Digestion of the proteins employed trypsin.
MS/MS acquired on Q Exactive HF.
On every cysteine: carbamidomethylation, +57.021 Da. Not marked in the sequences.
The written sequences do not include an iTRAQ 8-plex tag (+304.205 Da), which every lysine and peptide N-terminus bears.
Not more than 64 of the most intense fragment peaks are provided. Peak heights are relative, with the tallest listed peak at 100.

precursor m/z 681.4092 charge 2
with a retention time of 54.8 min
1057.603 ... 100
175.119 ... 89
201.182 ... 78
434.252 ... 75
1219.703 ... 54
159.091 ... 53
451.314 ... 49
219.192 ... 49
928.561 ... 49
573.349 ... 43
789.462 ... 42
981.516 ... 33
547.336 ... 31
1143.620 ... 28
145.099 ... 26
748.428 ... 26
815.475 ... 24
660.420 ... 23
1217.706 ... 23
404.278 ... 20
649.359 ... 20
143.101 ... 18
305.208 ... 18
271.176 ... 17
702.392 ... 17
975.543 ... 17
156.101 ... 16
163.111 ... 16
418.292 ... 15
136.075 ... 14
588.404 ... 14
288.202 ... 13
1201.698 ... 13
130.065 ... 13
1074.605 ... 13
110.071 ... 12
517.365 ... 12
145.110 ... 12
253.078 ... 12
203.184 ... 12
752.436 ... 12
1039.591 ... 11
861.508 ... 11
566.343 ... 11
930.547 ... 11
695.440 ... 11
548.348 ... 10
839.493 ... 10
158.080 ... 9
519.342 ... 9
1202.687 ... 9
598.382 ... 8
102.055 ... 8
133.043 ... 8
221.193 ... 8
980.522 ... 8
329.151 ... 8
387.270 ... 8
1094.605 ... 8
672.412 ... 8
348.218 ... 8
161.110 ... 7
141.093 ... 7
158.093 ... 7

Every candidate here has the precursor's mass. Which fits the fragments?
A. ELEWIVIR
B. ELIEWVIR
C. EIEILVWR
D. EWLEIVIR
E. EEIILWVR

Option B.

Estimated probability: 99%
Peak identities:
E immonium	102.06
y1-NH3	158.09
W immonium	159.09
y1	175.12
y2-NH3	271.18
y2	288.20
y3	387.27
b1	434.25
a2	519.34
b2	547.34
y4	573.35
b3	660.42
y5	702.39
b4	789.46
y6	815.48
y7	928.56
b5	975.54
b6	1074.61